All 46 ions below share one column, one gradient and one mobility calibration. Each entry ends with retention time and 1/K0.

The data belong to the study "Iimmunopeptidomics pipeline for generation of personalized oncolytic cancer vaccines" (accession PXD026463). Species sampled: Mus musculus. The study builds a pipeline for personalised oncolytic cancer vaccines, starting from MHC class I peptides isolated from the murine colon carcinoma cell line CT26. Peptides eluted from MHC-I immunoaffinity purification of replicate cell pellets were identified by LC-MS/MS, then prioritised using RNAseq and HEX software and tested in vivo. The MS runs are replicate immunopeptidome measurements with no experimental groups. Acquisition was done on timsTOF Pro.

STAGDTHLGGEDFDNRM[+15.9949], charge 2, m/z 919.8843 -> 1/K0 1.106, RT 13.0 min
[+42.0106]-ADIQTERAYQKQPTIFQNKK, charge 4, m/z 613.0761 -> 1/K0 0.894, RT 15.3 min
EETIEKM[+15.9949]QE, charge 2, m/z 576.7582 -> 1/K0 0.893, RT 8.6 min
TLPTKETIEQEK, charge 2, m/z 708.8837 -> 1/K0 1.044, RT 11.6 min
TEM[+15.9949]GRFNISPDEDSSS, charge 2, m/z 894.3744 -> 1/K0 1.089, RT 16.3 min
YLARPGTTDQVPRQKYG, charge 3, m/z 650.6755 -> 1/K0 0.931, RT 17.5 min
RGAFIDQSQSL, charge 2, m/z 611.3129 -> 1/K0 0.954, RT 17.0 min
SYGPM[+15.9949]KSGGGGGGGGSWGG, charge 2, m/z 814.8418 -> 1/K0 1.033, RT 11.6 min
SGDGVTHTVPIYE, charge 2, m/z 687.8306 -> 1/K0 0.946, RT 17.6 min
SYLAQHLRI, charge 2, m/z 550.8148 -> 1/K0 0.926, RT 16.5 min
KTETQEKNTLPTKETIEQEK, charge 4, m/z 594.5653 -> 1/K0 0.925, RT 10.5 min
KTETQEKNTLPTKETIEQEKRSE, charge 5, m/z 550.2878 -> 1/K0 0.902, RT 10.1 min
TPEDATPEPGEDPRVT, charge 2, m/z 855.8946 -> 1/K0 1.068, RT 14.5 min
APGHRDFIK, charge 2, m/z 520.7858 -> 1/K0 0.863, RT 14.7 min
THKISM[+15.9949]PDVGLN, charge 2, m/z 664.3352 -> 1/K0 0.981, RT 12.5 min
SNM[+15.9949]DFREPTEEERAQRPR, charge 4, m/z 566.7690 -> 1/K0 0.860, RT 10.2 min
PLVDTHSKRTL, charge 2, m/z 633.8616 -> 1/K0 0.976, RT 14.3 min
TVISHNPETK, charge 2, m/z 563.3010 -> 1/K0 0.902, RT 1.2 min
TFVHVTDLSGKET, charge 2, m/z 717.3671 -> 1/K0 1.036, RT 15.7 min
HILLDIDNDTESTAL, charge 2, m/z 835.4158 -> 1/K0 1.115, RT 24.8 min
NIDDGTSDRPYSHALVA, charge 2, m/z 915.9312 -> 1/K0 1.134, RT 16.2 min
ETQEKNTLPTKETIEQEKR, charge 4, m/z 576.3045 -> 1/K0 0.875, RT 10.7 min
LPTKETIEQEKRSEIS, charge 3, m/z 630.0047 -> 1/K0 0.905, RT 12.7 min
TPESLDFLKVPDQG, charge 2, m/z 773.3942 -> 1/K0 1.058, RT 24.3 min
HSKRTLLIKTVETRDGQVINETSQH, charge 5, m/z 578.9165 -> 1/K0 0.927, RT 15.8 min
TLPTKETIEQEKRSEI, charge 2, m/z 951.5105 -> 1/K0 1.203, RT 13.2 min
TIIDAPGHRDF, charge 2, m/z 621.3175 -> 1/K0 0.977, RT 15.0 min
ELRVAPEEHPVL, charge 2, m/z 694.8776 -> 1/K0 0.998, RT 17.2 min
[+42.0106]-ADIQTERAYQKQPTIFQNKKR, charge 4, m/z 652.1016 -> 1/K0 0.928, RT 13.9 min
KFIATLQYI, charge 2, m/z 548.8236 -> 1/K0 0.899, RT 23.6 min
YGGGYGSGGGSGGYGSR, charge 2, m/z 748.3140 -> 1/K0 1.020, RT 10.5 min
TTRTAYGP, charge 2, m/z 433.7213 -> 1/K0 0.803, RT 7.8 min
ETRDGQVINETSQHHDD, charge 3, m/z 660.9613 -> 1/K0 0.905, RT 10.4 min
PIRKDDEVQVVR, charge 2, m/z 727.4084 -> 1/K0 1.037, RT 10.7 min
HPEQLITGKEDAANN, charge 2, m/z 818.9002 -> 1/K0 1.078, RT 11.4 min
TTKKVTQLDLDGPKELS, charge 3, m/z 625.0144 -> 1/K0 0.835, RT 14.8 min
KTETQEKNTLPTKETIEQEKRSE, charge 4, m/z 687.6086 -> 1/K0 0.950, RT 10.1 min
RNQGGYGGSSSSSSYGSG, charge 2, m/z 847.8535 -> 1/K0 1.059, RT 9.0 min
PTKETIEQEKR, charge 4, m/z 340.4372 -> 1/K0 0.713, RT 10.5 min
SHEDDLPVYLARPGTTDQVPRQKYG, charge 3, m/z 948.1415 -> 1/K0 1.050, RT 17.5 min
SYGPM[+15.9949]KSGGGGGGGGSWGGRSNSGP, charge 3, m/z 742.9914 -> 1/K0 0.903, RT 10.8 min
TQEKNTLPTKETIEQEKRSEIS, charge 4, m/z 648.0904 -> 1/K0 0.928, RT 12.2 min
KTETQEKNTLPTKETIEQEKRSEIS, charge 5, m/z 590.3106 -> 1/K0 0.920, RT 11.6 min
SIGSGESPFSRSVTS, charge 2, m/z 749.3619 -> 1/K0 1.019, RT 16.5 min
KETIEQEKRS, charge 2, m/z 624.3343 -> 1/K0 0.945, RT 10.5 min
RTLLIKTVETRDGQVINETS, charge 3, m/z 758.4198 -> 1/K0 0.952, RT 17.4 min